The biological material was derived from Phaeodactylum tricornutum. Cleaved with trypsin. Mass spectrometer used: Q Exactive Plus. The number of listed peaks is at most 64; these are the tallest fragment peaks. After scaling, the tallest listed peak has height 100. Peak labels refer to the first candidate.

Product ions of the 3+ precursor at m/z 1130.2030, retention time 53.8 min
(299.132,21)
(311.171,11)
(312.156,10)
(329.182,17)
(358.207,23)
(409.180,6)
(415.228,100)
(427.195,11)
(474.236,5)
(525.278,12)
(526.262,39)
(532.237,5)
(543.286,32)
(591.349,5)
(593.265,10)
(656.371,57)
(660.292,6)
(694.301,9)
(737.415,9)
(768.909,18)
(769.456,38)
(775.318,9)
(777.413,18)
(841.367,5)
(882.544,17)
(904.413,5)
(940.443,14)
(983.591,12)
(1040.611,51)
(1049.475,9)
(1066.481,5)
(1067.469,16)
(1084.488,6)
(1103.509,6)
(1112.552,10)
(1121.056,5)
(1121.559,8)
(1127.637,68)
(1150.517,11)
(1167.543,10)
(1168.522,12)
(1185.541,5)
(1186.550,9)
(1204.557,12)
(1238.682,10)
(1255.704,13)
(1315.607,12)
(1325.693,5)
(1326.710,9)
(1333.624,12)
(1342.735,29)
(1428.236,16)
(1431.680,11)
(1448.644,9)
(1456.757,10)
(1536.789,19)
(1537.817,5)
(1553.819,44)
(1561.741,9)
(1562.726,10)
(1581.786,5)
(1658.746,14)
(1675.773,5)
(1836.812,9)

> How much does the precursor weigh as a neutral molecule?
With 1.00728 as the proton mass, (m/z − 1.00728) × 3 = 3387.587 Da.

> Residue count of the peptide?
It has 30 residues.

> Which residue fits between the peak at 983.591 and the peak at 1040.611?
Spacing 57.020 -> glycine (G), residue mass 57.021.

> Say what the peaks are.
y3 +PNK 358.207; y4 +G 415.228; y5 +Q 543.286; y6 +L 656.371; y7 +L 769.456; y8 +L 882.544; y9 +T 983.591; y10 +G 1040.611; y11 +S 1127.637; y12 +Q 1255.704; y13 +S 1342.735; y14 +N 1456.757; y15 +P 1553.819; y15^2+ 777.413; b3 +QVT 329.182; b9 1084.488; b10 +T 1185.541; b10^2+ 593.265; b12 +FV 1431.680; b14 +ED 1675.773; b18^2+ 1067.469; y5-17 526.262; y12-17 1238.682; y13-17 1325.693; y15-17 1536.789; y15-17^2+ 768.909; b3-18 311.171; b3-17 312.156; b4-18 474.236; b5-17 532.237; b6-18 660.292; b7-18 775.318; b8-17 904.413; b9-18 1066.481; b10-18 1167.543; b10-17 1168.522; b11-17 1315.607; b14-17 1658.746; internal PNS 299.132; internal PNSQ 427.195

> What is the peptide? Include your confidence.
QVTYGEDKYTFVEDC[+57.0215]PNSQSGTLLLQGPNK 99%

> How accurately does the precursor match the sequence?
The theoretical m/z is 1130.2049, which gives an error of -1.7 ppm.

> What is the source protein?
Uncharacterized protein (PTTT1_LOCUS22563, A0A8J9X3V6), residues 184 to 213.

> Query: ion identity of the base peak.
That peak, m/z 415.228, is y4: the last 4 residues (GPNK), charge 1+.